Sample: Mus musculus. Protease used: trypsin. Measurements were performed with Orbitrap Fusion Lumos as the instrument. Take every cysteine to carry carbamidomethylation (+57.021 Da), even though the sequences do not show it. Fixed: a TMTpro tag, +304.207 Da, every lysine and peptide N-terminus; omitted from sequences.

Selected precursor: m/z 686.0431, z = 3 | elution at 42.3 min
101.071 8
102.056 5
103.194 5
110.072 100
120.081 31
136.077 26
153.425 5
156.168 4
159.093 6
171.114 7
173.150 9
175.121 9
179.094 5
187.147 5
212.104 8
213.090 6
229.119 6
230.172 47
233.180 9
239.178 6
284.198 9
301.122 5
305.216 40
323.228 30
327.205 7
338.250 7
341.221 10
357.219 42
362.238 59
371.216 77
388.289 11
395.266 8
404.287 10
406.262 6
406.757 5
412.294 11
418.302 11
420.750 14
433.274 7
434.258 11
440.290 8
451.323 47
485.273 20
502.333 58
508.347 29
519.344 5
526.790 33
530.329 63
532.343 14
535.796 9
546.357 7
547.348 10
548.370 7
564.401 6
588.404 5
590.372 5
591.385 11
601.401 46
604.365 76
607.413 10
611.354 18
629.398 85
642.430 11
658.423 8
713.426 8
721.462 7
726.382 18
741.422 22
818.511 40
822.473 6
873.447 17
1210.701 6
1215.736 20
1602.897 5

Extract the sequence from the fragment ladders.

Charge 3+ and m/z 686.0431 put the neutral mass of the precursor at 2055.107 Da.

Reading from the C-terminal end, the y series starts at water plus a proton (19.018):
y1 451.323: +432.305 = K(+304.21)
y2 611.354: +160.031 = C(+57.02)
y3 726.382: +115.028 = D
y4 873.447: +147.065 = F
Beyond the last y ion, up to the whole peptide (MH+): 1182.67 = a gap, not read here

b series, read from the N-terminus, beginning at a proton (1.007):
b1 434.258: +433.251 = E with the terminal +304.21
b2 547.348: +113.090 = L/I
b3 604.365: +57.017 = G
b4 741.422: +137.057 = H

The complement of y 873.447 lies 442.25 from b 741.422: a gap, not read here

Putting the steps together: ELGH<gap 442.25>FDCK. This is not a full sequence. L = Leu or Ile.

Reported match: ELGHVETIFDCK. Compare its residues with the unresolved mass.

- VETI: calculated 442.243, observed 442.25
Peptide mass: 2055.096 Da (calculated).

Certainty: 99%
Ions assigned: 451.323 y1 | 611.354 y2 | 726.382 y3 | 873.447 y4 | 434.258 b1 | 547.348 b2 | 604.365 b3 | 741.422 b4 | 371.216 b4++ | 420.750 b5++ | 485.273 b6++ | 535.796 b7++ | 526.790 b7-H2O++ | 406.262 a1 | 519.344 a2 | 713.426 a4 | 102.056 imm. E | 110.072 imm. H | 120.081 imm. F | 305.216 intact tag